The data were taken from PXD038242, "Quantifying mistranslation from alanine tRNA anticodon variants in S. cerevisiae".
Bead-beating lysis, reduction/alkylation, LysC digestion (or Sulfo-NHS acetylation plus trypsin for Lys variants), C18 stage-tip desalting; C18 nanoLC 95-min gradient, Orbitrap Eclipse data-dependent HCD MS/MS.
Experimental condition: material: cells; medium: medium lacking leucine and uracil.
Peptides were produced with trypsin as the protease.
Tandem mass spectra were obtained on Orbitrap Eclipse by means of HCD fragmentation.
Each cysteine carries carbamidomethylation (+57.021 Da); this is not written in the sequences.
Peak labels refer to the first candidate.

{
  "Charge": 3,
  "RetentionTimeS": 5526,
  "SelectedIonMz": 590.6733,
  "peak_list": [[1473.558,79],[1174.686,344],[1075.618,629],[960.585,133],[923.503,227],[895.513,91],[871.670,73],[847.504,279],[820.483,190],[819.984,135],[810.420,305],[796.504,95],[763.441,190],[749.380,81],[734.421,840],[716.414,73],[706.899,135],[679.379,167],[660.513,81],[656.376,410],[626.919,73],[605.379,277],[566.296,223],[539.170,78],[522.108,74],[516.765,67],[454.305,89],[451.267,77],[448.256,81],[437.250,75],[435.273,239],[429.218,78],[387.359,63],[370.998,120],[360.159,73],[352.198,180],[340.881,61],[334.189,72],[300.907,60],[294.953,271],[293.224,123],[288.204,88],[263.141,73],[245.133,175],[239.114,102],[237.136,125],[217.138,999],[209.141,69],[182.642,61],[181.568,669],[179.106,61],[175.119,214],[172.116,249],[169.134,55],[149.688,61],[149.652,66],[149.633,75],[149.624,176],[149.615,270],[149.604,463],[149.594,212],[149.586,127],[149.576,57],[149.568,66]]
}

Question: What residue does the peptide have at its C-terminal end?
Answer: Arginine (R).

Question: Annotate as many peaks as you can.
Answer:
ion	m/z
a_2	217.138
y_5	734.421
y_8	1075.618
y_10^2+	656.376
y_9	1174.686
b_7	810.420
y_6	847.504
y_4	605.379
y_3	435.273
b_8	923.503
y_1	175.119
y_13^2+ 13C	820.483
y_12^2+	763.441
int(LTH)	352.198
b_2	245.133
y_11^2+	706.899
y_13^2+	819.984
y_7	960.585
int(HV)	237.136
int(TH)	239.114
a_8	895.513
y_2	288.204
int(LTHV)	451.267
y_5-H2O	716.414
int(LTH-H2O)	334.189
int(HV-CO)	209.141

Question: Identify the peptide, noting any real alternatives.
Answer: MILTHVDLIEK[Acetyl]FLR
Posterior probability: 99%
Alternative assignments: none in contention

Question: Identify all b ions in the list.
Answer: b2, b7 and b8.